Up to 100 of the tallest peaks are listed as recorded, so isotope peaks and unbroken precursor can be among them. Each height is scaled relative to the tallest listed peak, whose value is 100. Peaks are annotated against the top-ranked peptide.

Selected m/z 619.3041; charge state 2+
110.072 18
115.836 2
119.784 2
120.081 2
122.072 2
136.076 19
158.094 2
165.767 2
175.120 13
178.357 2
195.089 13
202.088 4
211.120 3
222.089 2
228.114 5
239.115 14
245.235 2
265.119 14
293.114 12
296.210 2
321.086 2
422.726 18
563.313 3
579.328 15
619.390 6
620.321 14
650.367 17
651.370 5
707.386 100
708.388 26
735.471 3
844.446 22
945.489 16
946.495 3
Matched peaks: 175.120 (y1 +R), 579.328 (y5), 650.367 (y6 +A), 707.386 (y7 +G), 844.446 (y8 +H), 422.726 (y8²⁺), 945.489 (y9 +T), 293.114 (b2 +YE), 158.094 (y1-NH3), 265.119 (a2), 195.089 (int HG), 211.120 (int TH-CO), 239.115 (int TH), 110.072 (immonium H), 120.081 (immonium F), 136.076 (immonium Y), 651.370 (y6 iso1), 708.388 (y7 iso1), 946.495 (y9 iso1)
Proposed peptide: YETHGAGFSIR
Confidence in the match: 99%
Error: +4.0 ppm | Cleavages seen: 6 of 10 | From protein: Neuropilin-1 (NRP1, O14786) | Protein's organism: Homo sapiens | Precursor neutral mass: 1236.594 Da

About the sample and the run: The sample analysed here came from Homo sapiens. Fragmentation by HCD.